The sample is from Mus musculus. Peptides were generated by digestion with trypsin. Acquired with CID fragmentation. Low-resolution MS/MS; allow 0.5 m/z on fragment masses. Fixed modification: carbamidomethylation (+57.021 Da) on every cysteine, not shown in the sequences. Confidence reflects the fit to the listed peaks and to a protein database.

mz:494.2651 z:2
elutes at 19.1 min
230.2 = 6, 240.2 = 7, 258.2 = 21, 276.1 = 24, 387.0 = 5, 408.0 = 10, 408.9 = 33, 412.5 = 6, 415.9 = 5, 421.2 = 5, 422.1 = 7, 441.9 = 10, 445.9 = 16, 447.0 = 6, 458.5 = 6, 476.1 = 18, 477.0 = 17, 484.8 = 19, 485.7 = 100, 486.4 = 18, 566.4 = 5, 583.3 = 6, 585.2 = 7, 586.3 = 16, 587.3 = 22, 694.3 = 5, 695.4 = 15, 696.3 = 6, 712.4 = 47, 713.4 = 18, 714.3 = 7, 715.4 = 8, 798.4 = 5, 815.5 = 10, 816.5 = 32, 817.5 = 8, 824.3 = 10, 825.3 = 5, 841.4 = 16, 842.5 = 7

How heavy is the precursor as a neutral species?
In daltons, 986.516, from (m/z − 1.00728) × 2.

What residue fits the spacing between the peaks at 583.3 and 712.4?
Here the gap is 129.1, a match for glutamate (E) with its residue mass of 129.0.

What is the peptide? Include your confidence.
QNRLAEEK (prob. 98%)

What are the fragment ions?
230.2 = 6 ?, 240.2 = 7 ?, 258.2 = 21 y2-H2O, 276.1 = 24 y2, 387.0 = 5 ?, 408.0 = 10 ?, 408.9 = 33 ?, 412.5 = 6 ?, 415.9 = 5 ?, 421.2 = 5 ?, 422.1 = 7 ?, 441.9 = 10 ?, 445.9 = 16 ?, 447.0 = 6 ?, 458.5 = 6 ?, 476.1 = 18 y4, 477.0 = 17 ?, 484.8 = 19 ?, 485.7 = 100 precursor-H2O^2, 486.4 = 18 ?, 566.4 = 5 b5-NH3, 583.3 = 6 b5, 585.2 = 7 ?, 586.3 = 16 ?, 587.3 = 22 ?, 694.3 = 5 b6-H2O, 695.4 = 15 b6-NH3, 696.3 = 6 b6-NH3 M+1, 712.4 = 47 b6, 713.4 = 18 b6 M+1, 714.3 = 7 ?, 715.4 = 8 ?, 798.4 = 5 ?, 815.5 = 10 ?, 816.5 = 32 ?, 817.5 = 8 ?, 824.3 = 10 b7-NH3, 825.3 = 5 b7-NH3 M+1, 841.4 = 16 b7, 842.5 = 7 ?

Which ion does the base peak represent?
You are looking at precursor-H2O^2 at m/z 485.7, which corresponds to the whole peptide after loss of water.